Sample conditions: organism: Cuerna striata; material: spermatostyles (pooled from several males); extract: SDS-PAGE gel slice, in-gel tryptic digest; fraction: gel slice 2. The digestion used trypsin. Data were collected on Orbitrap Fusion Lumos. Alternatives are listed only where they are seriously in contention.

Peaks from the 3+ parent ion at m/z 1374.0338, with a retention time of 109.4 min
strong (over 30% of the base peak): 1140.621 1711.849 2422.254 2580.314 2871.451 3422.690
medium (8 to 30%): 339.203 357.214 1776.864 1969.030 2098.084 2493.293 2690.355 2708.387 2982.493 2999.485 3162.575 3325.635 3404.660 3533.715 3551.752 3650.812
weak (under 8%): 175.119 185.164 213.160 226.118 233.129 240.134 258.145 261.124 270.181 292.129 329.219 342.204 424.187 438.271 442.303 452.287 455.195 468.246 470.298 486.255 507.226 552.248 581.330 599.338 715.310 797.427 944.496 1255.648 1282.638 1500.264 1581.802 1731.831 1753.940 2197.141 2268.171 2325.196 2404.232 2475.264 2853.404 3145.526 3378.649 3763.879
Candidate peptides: {"LVGSIVEPYYQYQSAPGAVETNSAALRDPVFYQFIAR": 0.99}
Modifications: none | Chemical formula: C190H283N47O56 | Theoretical neutral mass: 4119.0742 Da | Mass error: +1.3 ppm | Backbone bonds with an ion: 25 of 36 | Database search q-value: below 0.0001
What each peak is: y1 175.119, a2 185.164, b2 213.160, internal-APG 226.118, internal-PY-CO 233.129, internal-GSI-H2O 240.134, internal-GSI 258.145, internal-PY 261.124, b3 270.181, internal-YQ 292.129, a4 329.219, b4-H2O 339.203, internal-IVE 342.204, b4 357.214, internal-PYY 424.187, a5 442.303, b5-H2O 452.287, internal-YYQ 455.195, b5 470.298, internal-PYYQ 552.248, internal-PYYQY 715.310, y6 797.427, y7 944.496, y9 1140.621, y10 1255.648, y27²⁺ 1500.264, y28²⁺ 1581.802, y30²⁺ 1711.849, y15 1753.940, y17 1969.030, y18 2098.084, y19 2197.141, y20 2268.171, y21 2325.196, y22-H2O 2404.232, y22 2422.254, y23-H2O 2475.264, y23 2493.293, y24 2580.314, y25-H2O 2690.355, y25 2708.387, y26-H2O 2853.404, y26 2871.451, y27-NH3 2982.493, y27 2999.485, y28-NH3 3145.526, y28 3162.575, y29 3325.635, y30-H2O 3404.660, y30 3422.690, y31-H2O 3533.715, y31 3551.752, y32 3650.812, y33 3763.879